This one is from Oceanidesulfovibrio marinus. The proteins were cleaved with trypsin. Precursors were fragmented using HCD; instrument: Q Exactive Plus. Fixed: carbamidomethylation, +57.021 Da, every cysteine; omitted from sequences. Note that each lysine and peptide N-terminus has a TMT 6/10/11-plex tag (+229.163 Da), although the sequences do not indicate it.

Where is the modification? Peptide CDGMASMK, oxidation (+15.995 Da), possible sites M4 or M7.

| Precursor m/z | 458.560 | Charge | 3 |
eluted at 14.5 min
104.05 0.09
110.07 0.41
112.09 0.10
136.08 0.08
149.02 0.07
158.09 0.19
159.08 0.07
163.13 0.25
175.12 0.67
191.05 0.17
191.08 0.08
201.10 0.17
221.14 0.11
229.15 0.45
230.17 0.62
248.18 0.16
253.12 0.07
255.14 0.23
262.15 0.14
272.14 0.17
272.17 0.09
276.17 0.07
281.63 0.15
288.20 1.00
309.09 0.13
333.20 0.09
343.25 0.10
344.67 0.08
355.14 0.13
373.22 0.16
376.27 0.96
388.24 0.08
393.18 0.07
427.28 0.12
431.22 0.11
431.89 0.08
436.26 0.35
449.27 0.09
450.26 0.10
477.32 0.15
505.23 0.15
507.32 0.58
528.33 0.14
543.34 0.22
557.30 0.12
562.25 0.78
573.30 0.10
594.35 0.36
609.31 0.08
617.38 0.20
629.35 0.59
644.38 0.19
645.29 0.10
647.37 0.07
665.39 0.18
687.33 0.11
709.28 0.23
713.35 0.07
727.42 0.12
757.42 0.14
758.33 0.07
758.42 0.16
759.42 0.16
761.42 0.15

The modification sits at M4, so the peptide is CDGM(ox)ASMK. y2 at 507.32, y3 at 594.35 and b4 at 709.28: consistent with M4, not with M7.

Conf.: confident
Peak identities: y1 (376.27), y2 (507.32), y3 (594.35), y4 (665.39), y4++ (333.20), b2 (505.23), b3 (562.25), b4 (709.28), y4-H2O (647.37), b4-CH4SO (645.29), M immonium (104.05), cleaved tag (230.17)